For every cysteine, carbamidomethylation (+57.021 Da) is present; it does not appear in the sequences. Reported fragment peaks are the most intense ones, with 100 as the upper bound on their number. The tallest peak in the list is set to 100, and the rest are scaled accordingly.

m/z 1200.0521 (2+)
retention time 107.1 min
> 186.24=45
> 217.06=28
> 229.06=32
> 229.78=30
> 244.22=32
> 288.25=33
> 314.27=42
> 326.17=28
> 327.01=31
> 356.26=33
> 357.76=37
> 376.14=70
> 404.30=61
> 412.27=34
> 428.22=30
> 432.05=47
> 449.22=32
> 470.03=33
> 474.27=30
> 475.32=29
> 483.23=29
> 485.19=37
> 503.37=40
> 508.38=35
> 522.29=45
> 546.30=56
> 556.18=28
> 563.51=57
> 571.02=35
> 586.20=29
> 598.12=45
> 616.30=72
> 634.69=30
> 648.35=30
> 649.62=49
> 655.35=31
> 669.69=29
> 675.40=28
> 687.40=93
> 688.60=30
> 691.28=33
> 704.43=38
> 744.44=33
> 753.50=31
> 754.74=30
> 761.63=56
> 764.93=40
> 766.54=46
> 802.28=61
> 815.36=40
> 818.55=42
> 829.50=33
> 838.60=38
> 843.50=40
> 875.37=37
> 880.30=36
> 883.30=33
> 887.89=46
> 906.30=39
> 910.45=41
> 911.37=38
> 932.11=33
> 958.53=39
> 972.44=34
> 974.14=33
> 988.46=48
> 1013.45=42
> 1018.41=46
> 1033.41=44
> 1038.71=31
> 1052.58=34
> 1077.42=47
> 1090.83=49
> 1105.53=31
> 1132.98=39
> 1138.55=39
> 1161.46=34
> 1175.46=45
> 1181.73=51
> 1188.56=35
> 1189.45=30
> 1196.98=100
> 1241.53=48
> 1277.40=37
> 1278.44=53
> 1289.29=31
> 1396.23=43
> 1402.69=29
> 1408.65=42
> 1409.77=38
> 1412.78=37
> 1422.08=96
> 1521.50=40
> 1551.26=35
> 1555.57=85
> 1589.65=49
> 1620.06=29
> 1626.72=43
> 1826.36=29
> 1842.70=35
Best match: DMEVALNAFMSCVEDALVAGEK
Confidence: near certain, 99%
PTMs: only the fixed ones
Elemental formula: C101H163N25O36S3
Matched intensity: 18%
Bond coverage: 11 of 21
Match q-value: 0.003
Protein match: DNA-binding protein HU (hup, D6GS02)
Protein positions: 20-41
Observed mass: 2398.090 Da
Assignments: y4 = 404.30, y5 = 503.37, y6 = 616.30, y7 = 687.40, y8 = 802.28, y12 = 1277.40, y13 = 1408.65, y14 = 1555.57, y15 = 1626.72, b3 = 376.14, b5 = 546.30, b2-18 = 229.06, y13+i = 1409.77

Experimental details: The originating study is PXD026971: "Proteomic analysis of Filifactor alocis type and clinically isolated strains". Sampled organism(s): Filifactor alocis. The sample: material: cells; medium: fastidious anaerobe agar; time: 3 days; extract: tryptic digest (PreOmics iST). Proteolysis: trypsin. The peptide ions were fragmented by HCD; the mass spectrometer was Orbitrap Fusion. Fragment tolerance: 0.5 m/z.